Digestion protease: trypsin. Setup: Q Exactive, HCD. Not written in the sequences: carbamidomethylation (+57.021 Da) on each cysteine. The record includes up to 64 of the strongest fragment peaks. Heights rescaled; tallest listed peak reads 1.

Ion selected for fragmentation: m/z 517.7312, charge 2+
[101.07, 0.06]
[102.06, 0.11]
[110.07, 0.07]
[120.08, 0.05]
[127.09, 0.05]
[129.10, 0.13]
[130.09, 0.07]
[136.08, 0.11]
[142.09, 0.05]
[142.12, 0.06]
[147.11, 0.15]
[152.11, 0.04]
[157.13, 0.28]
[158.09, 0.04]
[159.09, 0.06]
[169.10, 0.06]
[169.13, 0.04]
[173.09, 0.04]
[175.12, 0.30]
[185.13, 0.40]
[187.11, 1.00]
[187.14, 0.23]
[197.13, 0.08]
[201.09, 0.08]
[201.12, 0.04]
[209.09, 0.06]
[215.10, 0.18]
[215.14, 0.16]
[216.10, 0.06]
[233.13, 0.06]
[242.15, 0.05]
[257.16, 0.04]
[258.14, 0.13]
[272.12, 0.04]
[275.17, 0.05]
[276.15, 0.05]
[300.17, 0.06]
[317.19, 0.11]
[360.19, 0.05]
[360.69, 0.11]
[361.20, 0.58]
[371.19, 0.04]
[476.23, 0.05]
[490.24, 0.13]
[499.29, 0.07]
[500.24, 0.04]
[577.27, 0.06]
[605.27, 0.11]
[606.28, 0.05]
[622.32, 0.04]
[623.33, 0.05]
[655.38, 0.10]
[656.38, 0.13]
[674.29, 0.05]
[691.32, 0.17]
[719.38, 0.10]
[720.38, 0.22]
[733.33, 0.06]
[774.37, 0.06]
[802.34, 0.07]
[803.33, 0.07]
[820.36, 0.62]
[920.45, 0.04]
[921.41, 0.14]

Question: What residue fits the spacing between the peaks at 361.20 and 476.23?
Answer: A gap of 115.03 fits aspartate (D), residue mass 115.03.

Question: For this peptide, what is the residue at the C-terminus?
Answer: Arginine (R)

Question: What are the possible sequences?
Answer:
1. DVENTDWR | 0.99

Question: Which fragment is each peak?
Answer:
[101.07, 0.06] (?)
[102.06, 0.11] (Imm-E)
[110.07, 0.07] (?)
[120.08, 0.05] (?)
[127.09, 0.05] (?)
[129.10, 0.13] (?)
[130.09, 0.07] (?)
[136.08, 0.11] (?)
[142.09, 0.05] (?)
[142.12, 0.06] (?)
[147.11, 0.15] (?)
[152.11, 0.04] (?)
[157.13, 0.28] (?)
[158.09, 0.04] (y1-NH3)
[159.09, 0.06] (Imm-W)
[169.10, 0.06] (?)
[169.13, 0.04] (?)
[173.09, 0.04] (?)
[175.12, 0.30] (y1)
[185.13, 0.40] (?)
[187.11, 1.00] (a2)
[187.14, 0.23] (?)
[197.13, 0.08] (?)
[201.09, 0.08] (?)
[201.12, 0.04] (?)
[209.09, 0.06] (?)
[215.10, 0.18] (b2)
[215.14, 0.16] (?)
[216.10, 0.06] (int(NT))
[233.13, 0.06] (?)
[242.15, 0.05] (?)
[257.16, 0.04] (?)
[258.14, 0.13] (?)
[272.12, 0.04] (?)
[275.17, 0.05] (?)
[276.15, 0.05] (?)
[300.17, 0.06] (?)
[317.19, 0.11] (?)
[360.19, 0.05] (?)
[360.69, 0.11] (?)
[361.20, 0.58] (y2)
[371.19, 0.04] (?)
[476.23, 0.05] (y3)
[490.24, 0.13] (?)
[499.29, 0.07] (?)
[500.24, 0.04] (?)
[577.27, 0.06] (y4)
[605.27, 0.11] (?)
[606.28, 0.05] (?)
[622.32, 0.04] (?)
[623.33, 0.05] (?)
[655.38, 0.10] (?)
[656.38, 0.13] (?)
[674.29, 0.05] (y5-NH3)
[691.32, 0.17] (y5)
[719.38, 0.10] (?)
[720.38, 0.22] (?)
[733.33, 0.06] (?)
[774.37, 0.06] (?)
[802.34, 0.07] (y6-H2O)
[803.33, 0.07] (y6-NH3)
[820.36, 0.62] (y6)
[920.45, 0.04] (?)
[921.41, 0.14] (?)

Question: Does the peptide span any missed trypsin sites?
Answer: None.

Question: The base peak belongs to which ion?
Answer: m/z: 187.11 | Ion: a2 | Description: the first 2 residues (DV), charge 1+, minus CO

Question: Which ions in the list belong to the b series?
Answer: b2.